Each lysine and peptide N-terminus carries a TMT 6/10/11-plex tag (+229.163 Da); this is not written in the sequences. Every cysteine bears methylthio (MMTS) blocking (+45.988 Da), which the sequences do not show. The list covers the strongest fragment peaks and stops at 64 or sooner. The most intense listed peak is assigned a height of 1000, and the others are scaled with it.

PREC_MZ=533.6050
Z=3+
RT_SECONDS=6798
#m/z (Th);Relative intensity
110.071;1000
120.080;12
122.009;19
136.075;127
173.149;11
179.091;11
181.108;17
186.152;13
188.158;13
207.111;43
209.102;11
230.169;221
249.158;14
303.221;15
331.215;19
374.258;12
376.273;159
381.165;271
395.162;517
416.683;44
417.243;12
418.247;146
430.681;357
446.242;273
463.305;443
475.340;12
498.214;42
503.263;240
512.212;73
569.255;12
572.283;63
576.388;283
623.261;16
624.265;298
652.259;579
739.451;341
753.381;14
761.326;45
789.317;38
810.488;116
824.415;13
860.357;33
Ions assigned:
376.273,y1+ +K
463.305,y2+ +S
576.388,y3+ +L
739.451,y4+ +Y
810.488,y5+ +A
331.215,b1+ +T
446.242,b2+ +D
503.263,b3+ +G
652.259,b4+ +C
789.317,b5+ +H
395.162,b5++
860.357,b6+ +A
430.681,b6++
512.212,b7++ +Y
303.221,a1+
418.247,a2+
624.265,a4+
761.326,a5+
181.108,internal-HA-CO
209.102,internal-HA
110.071,immonium H
136.075,immonium Y
230.169,whole tag
Putative IDs:
1. TDGCHAYLSK (prob. 0.99)
Modifications: only the fixed ones; Molecular formula: C63[13C]8H113N15[15N]2O20S2; Mass error: -4.2 ppm; Matched intensity: 89%; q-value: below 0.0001; Neutral mass: 1597.793 Da; Residues the ladder does not order: none

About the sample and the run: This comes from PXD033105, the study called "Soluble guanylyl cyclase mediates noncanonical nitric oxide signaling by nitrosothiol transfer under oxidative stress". The study's record names Mus musculus and Rattus norvegicus. The digestion used trypsin. Instrument used: Q Exactive HF.